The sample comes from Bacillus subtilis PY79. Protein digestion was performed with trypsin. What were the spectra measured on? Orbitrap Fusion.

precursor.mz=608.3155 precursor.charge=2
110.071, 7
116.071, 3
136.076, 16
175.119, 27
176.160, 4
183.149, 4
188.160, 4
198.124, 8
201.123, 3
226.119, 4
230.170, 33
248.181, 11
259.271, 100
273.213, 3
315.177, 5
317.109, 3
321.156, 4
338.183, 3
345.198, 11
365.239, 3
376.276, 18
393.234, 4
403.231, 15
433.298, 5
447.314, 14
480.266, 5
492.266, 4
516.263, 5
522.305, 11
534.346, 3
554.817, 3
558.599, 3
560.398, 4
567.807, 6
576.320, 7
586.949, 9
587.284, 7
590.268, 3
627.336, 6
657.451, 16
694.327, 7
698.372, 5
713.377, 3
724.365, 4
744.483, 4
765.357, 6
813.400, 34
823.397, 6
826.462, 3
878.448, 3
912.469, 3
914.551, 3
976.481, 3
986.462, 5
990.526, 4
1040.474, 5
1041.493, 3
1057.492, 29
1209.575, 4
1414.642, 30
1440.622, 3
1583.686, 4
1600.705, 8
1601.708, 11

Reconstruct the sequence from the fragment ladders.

Precursor record: m/z 608.3155 | charge 2+ | neutral mass 1214.616 Da.

y ladder, starting at 19.018 for water plus a proton, read from the C-terminus:
y1 175.119: +156.101 = R
y3 403.231: +228.112 = a gap that fits D + L/I, or E + V, or M + P (order open)
y? 823.397: +420.166 = a gap that this step does not resolve
Last y ion to MH+: 392.23 = Y with the terminal +229.16

The b series goes from the N-terminus, and its starting value is a proton (1.007):
b1 393.234: +392.227 = Y with the terminal +229.16
b2 480.266: +87.032 = S
b3 627.336: +147.070 = F
b4 698.372: +71.036 = A
b5 813.400: +115.028 = D
b6 912.469: +99.069 = V
The gap from the last b ion to the whole peptide (MH+, less water) is 285.14, which corresponds to a gap that fits E + R, or V + W (order open)

The complement of y 175.119 lies 129.04 from b 912.469: E

For the matched peptide, (tmt)-YSFADVER, the calculated mass is 1214.613 Da.

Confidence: firm
Peak annotations:
Imm-Y 136.076
y1 175.119
whole tag 230.170
a1 365.239
b1 393.234
y3 403.231
b2 480.266
b3 627.336
b4 698.372
b5 813.400
y7 823.397
b6 912.469